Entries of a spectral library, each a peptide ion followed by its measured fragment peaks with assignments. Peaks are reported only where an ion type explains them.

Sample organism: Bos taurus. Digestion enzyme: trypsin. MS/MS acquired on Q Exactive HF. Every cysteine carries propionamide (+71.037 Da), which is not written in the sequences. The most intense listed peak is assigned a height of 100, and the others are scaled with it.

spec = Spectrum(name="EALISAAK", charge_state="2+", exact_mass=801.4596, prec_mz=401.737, m_z=[60.045, 84.044, 84.081, 86.097, 102.055, 129.102, 130.086, 147.112, 173.091, 183.075, 201.085, 201.122, 218.148, 289.186, 296.159, 343.194, 358.203, 376.218, 472.277, 489.299, 602.383], abundance=[3, 9, 15, 100, 8, 18, 7, 16, 6, 7, 3, 8, 8, 6, 4, 3, 3, 40, 18, 18, 5], annotation=["immonium S", "immonium E-18", "immonium K-17", "immonium L/I", "a1", "y1-18", "y1-17", "y1", "a2", "b2-18", "b2", "y2-17", "y2", "y3", "b3-18", "int ISAA", "y4-18", "y4", "y5-17", "y5", "y6"])
P(correct): 99%

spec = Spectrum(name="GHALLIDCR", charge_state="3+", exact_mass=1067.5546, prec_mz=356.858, m_z=[86.097, 88.040, 110.071, 112.087, 175.119, 195.087, 199.181, 227.175, 266.125, 332.139, 349.165, 351.212, 379.208, 464.192, 464.300, 492.292], abundance=[100, 4, 8, 3, 9, 5, 4, 3, 20, 3, 38, 5, 21, 34, 4, 20], annotation=["immonium L/I", "immonium D", "immonium H", "immonium R-17", "y1", "b2", "int LL-28", "int LL", "b3", "y2-17", "y2", "a4", "b4", "y3", "a5", "b5"])
P(correct): 99%

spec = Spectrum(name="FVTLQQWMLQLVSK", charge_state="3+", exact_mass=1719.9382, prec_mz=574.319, m_z=[120.081, 129.102, 130.086, 147.113, 159.091, 201.123, 215.139, 219.149, 234.145, 242.150, 247.143, 257.125, 330.180, 333.213, 343.198, 348.191, 355.234, 373.188, 443.266, 446.295, 461.272, 557.329, 589.336, 687.441, 717.380, 801.446, 818.477, 903.464, 1004.555, 1034.506], abundance=[78, 23, 8, 16, 100, 9, 13, 75, 43, 28, 38, 11, 15, 26, 17, 19, 16, 12, 13, 24, 8, 20, 9, 70, 12, 6, 53, 10, 23, 7], annotation=["immonium F", "y1-18", "y1-17", "y1", "immonium W", "int VT", "y4-17^2", "a2", "y2", "int LQ", "b2", "int QQ", "b3-18", "y3", "int TLQ", "b3", "int LQL", "int MLQ", "b4-18", "y4", "b4", "y5-17", "b5", "y6", "b6", "y7-17", "y7", "b7", "y8", "b8"])
P(correct): 99%

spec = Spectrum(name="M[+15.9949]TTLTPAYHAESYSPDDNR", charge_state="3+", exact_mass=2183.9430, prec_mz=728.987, m_z=[175.119, 185.092, 221.095, 231.079, 249.090, 289.161, 332.126, 350.139, 404.189, 616.266, 645.772, 703.302, 811.346, 861.868, 866.362, 953.400, 959.930, 968.938, 1082.428, 1153.472, 1290.531], abundance=[14, 11, 15, 12, 45, 42, 10, 11, 13, 31, 12, 20, 100, 21, 9, 24, 17, 14, 26, 34, 22], annotation=["y1", "b2-64", "a2", "b2-18", "b2", "y2", "b3-18", "b3", "y3", "y5", "y11^2", "y6", "y14^2", "y15^2", "y7", "y8", "y17-18^2", "y17^2", "y9", "y10", "y11"])
P(correct): 99%